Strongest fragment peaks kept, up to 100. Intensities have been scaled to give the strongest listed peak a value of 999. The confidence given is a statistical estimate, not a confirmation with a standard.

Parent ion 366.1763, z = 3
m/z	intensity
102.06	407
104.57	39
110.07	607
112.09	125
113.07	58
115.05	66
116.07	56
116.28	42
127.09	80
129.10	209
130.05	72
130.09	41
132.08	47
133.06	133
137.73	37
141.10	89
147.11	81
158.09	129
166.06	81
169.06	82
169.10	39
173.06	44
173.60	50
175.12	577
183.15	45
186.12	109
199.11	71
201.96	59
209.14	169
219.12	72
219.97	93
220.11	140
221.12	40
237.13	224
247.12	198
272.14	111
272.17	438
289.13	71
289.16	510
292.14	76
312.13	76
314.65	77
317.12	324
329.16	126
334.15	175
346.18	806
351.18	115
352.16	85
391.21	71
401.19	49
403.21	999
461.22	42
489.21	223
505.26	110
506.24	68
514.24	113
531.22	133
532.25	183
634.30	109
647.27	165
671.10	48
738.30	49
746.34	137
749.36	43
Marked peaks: 175.12 -> y1+ +R; 289.16 -> y2+ +N; 346.18 -> y3+ +G; 173.60 -> y3++; 403.21 -> y4+ +G; 532.25 -> y5+ +E; 647.27 -> y6+ +D; 746.34 -> y7+ +V; 351.18 -> b3+ +NVH; 158.09 -> y1-NH3+; 272.14 -> y2-NH3+; 329.16 -> y3-NH3+; 514.24 -> y5-H2O+; 334.15 -> b3-NH3+; 186.12 -> a2+; 115.05 -> internal-GG; 209.14 -> internal-VH-CO; 237.13 -> internal-VH; 352.16 -> internal-HVD; 102.06 -> imm E; 110.07 -> imm H; 112.09 -> imm R-NH3
Ranking:
1. NVHVDEGGNR (prob. 99%)
PTMs: none | Elemental formula: C43H69N17O17 | Precursor error: +1.2 ppm | Share of listed intensity explained: 60% | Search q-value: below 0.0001 | Protein match: Flotillin-like protein FloT (floT, O32076) | Residues: 47-56 | Organism: Bacillus subtilis | Observed mass: 1095.507 Da | Order not fixed by the main ion series: N1-H3

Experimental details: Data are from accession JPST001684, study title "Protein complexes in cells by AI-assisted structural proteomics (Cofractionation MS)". Species sampled: Bacillus subtilis subsp. subtilis str. 168. Conditions of this sample: strain: 168. The peptides result from digestion with trypsin. Analysis was carried out on Q Exactive.